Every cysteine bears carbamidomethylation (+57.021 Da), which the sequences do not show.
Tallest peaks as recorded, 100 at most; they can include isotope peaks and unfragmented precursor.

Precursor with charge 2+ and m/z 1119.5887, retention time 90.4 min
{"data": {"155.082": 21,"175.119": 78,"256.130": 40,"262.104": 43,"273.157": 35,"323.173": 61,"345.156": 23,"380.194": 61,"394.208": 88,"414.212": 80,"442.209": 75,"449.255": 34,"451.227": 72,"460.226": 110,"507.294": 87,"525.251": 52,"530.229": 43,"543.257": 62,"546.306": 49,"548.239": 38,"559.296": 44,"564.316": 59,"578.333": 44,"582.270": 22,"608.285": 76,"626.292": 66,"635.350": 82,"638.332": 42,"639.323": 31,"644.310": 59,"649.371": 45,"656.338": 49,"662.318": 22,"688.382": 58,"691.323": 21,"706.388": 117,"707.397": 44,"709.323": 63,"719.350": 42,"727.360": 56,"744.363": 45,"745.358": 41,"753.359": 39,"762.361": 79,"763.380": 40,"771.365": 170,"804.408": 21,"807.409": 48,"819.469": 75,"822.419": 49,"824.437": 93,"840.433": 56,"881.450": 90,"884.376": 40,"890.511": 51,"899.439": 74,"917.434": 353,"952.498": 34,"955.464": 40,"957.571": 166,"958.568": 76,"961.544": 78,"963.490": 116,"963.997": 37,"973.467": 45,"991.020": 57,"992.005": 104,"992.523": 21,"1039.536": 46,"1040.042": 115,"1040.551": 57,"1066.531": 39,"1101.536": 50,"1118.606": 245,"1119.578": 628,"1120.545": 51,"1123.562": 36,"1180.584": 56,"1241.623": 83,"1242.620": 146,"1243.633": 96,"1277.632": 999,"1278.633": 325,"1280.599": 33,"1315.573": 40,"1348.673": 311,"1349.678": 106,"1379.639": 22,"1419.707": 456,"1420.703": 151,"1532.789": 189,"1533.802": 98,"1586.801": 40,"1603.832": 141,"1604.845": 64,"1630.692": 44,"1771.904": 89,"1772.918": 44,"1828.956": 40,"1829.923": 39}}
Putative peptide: GVVGPGPAAIAAPGGGGAGPPAVGGGGGR
Reliability: 0.99
Modified residues: none
Chemical formula: C96H156N32O30
Monoisotopic mass: 2237.1665 Da
Source protein: Oxysterol-binding protein 1 (Osbp, Q3B7Z2)
Position in protein: 8-36
Peak assignments:
* 175.119 = y1
* 460.226 = y6
* 559.296 = y7
* 824.437 = y10
* 881.450 = y11
* 952.498 = y12
* 1066.531 = y14
* 1123.562 = y15
* 1180.584 = y16
* 1277.632 = y17
* 639.323 = y17++
* 1348.673 = y18
* 1419.707 = y19
* 1532.789 = y20
* 1603.832 = y21
* 1771.904 = y23
* 1828.956 = y24
* 963.490 = y25++
* 992.005 = y26++
* 564.316 = b7
* 635.350 = b8
* 706.388 = b9
* 819.469 = b10
* 890.511 = b11
* 961.544 = b12
* 807.409 = y10-NH3
* 525.251 = y14-NH3++
* 582.270 = y16-NH3++
* 1586.801 = y21-NH3
* 449.255 = b6-H2O
* 546.306 = b7-H2O
* 688.382 = b9-H2O
* 155.082 = internal GP
* 323.173 = internal PGPA
* 394.208 = internal PGPAA
* 507.294 = internal PGPAAI
* 707.397 = b9 isotope
* 963.997 = y25++ isotope
* 1278.633 = y17 isotope
* 1349.678 = y18 isotope
* 1420.703 = y19 isotope
* 1533.802 = y20 isotope
* 1604.845 = y21 isotope
* 1772.918 = y23 isotope

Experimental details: The biological source of the sample is Mus musculus. Sample conditions: genotype: wild type. The protease used was trypsin. Which instrument and fragmentation? Q Exactive Plus and HCD.